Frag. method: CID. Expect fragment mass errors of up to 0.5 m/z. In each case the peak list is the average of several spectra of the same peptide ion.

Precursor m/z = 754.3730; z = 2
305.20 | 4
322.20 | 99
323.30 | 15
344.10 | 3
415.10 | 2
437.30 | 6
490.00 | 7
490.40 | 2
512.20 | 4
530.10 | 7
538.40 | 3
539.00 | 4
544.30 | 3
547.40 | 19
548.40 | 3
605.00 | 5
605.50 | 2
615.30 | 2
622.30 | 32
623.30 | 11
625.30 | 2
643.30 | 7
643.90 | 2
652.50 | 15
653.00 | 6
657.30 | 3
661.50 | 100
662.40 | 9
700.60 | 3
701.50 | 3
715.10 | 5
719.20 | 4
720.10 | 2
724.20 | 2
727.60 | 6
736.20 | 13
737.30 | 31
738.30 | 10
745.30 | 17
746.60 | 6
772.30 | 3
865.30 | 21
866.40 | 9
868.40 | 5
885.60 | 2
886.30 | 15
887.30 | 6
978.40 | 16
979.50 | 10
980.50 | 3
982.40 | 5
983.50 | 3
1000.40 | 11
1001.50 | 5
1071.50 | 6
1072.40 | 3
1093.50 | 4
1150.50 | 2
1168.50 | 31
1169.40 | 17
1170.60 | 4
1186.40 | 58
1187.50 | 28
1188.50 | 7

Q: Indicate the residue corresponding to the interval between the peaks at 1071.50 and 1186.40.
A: A gap of 114.90 fits aspartate (D), residue mass 115.03.

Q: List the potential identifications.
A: ADLDDIKDGKDFR (confident)

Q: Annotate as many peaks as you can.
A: y2 at 322.20 | y3 at 437.30 | y5 at 622.30 | y6 at 737.30 | y7 at 865.30 | y8 at 978.40 | y9 at 1093.50 | y9++ at 547.40 | y11++ at 661.50 | b4 at 415.10 | b5 at 530.10 | b6 at 643.30 | b8 at 886.30 | b10 at 1071.50 | b11 at 1186.40 | y6-H2O at 719.20 | y11-H2O++ at 652.50 | b5-H2O at 512.20 | b6-H2O at 625.30 | b8-H2O at 868.40 | b11-H2O at 1168.50 | parent-H2O++ at 745.30 | y5 isotope at 623.30 | y6-H2O isotope at 720.10 | y6 isotope at 738.30 | y7 isotope at 866.40 | b8 isotope at 887.30 | y8 isotope at 979.50 | b10 isotope at 1072.40 | b11 isotope at 1187.50

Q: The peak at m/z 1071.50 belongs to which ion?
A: It is b10 at m/z 1071.50: the first 10 residues (ADLDDIKDGK), charge 1+.

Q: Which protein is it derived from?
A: 3-hydroxy-5-phosphonooxypentane-2,4-dione thiolase (lsrF, P76143), residues 2 to 14.

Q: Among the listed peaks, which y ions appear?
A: y2, y3, y5, y6, y7, y8, y9 and y11.

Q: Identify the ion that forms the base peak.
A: Peak at m/z 661.50, assigned y11++: the last 11 residues (LDDIKDGKDFR), charge 2+.